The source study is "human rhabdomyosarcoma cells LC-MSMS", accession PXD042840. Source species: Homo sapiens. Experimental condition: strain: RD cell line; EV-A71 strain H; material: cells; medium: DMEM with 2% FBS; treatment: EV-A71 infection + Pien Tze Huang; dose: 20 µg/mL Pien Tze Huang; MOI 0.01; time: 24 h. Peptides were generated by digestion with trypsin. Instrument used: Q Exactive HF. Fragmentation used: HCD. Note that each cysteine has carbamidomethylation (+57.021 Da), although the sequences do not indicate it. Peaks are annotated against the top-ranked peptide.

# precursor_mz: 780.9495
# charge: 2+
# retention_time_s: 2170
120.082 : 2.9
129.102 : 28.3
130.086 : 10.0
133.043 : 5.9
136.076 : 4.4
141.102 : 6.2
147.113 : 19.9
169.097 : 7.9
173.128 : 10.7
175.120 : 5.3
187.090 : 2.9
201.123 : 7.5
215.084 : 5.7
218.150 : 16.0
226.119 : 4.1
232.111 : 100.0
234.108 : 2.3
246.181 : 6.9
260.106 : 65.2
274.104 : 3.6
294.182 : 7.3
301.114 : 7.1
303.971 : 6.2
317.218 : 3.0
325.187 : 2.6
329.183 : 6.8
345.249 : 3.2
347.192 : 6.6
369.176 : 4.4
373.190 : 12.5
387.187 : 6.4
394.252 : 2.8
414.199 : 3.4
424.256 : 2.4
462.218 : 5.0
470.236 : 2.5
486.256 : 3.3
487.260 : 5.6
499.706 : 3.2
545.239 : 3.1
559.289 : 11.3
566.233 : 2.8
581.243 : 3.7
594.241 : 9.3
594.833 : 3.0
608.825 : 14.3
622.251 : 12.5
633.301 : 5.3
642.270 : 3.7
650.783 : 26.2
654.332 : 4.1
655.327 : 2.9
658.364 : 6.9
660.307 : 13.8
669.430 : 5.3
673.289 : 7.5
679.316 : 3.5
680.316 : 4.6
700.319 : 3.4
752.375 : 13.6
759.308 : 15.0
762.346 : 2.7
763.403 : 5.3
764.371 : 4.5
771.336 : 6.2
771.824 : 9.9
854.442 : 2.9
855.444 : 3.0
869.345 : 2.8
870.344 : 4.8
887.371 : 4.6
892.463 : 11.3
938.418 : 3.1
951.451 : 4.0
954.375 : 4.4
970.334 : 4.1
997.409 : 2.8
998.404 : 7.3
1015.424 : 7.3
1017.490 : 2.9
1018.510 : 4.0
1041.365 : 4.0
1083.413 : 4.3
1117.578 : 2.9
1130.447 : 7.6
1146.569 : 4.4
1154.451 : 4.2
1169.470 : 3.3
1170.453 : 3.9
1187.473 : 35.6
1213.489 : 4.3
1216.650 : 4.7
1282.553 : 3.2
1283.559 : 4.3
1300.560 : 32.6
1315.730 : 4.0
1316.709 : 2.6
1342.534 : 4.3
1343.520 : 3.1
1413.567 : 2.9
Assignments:
147.11 → y1
246.18 → y2
345.25 → y3
669.43 → y7
581.24 → b5
680.32 → b6
892.46 → b8
1117.58 → b11
559.29 → b11²⁺
1216.65 → b12
608.83 → b12²⁺
1315.73 → b13
658.36 → b13²⁺
129.10 → y1-H2O
130.09 → y1-NH3
762.35 → b7-NH3
486.26 → b9-H2O²⁺
Match: HRDGDVVLPAGVVVK (0.90)
Modifications: none
Chemical formula: C69H117N21O20
Calculated mass: 1559.8784 Da
Mass error: +3.9 ppm
Intensity explained: 17%
Bonds covered: 7 of 14
Residues whose order the peaks leave open: H1-D5, V7-L8, P9-G11